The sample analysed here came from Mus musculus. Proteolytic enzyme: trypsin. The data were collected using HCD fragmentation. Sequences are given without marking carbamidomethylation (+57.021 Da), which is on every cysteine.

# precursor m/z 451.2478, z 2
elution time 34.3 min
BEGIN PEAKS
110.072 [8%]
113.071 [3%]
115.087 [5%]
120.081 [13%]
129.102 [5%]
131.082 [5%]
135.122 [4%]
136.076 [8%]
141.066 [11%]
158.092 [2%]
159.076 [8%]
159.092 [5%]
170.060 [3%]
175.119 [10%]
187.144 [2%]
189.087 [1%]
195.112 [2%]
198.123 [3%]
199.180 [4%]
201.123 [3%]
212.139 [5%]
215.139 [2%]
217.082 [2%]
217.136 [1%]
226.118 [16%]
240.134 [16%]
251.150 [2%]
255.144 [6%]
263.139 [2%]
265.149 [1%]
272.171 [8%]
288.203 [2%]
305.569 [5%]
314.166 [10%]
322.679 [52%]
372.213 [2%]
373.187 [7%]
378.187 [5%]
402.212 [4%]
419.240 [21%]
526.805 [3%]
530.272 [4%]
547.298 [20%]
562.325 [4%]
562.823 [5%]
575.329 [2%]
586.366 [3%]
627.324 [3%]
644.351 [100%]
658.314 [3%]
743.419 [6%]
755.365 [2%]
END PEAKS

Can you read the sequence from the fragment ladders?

At charge 2+, a precursor m/z of 451.2478 gives a neutral mass of 900.481 Da.

y ions: C-terminus first, starting mass water plus a proton (19.018):
y1 175.119: +156.101 = R
y2 272.171: +97.052 = P
y3 419.240: +147.069 = F
y4 547.298: +128.058 = Q
y5 644.351: +97.053 = P
y6 743.419: +99.068 = V
From the last y ion up to MH+: 158.07 = a mass that would fit A + S, or G + T

These steps get as far as <158.07>VPQFPR, leaving the gaps open.

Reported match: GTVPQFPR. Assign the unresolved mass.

GT accounts for the 158.07 gap (calc. 158.069).
Calculated mass 900.482 Da; observed 900.481 Da.

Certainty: high, 99%
Matched peaks: imm F at 120.081 | a2 at 131.082 | b2-H2O at 141.066 | y1-NH3 at 158.092 | b2 at 159.076 | y1 at 175.119 | PQ-CO internal at 198.123 | TV internal at 201.123 | PQ internal at 226.118 | b3-H2O at 240.134 | y2-NH3 at 255.144 | y2 at 272.171 | y5-NH3^2+ at 314.166 | y5^2+ at 322.679 | y6^2+ at 372.213 | PQF internal at 373.187 | y3-NH3 at 402.212 | y3 at 419.240 | y4-NH3 at 530.272 | y4 at 547.298 | y5-NH3 at 627.324 | y5 at 644.351 | y6 at 743.419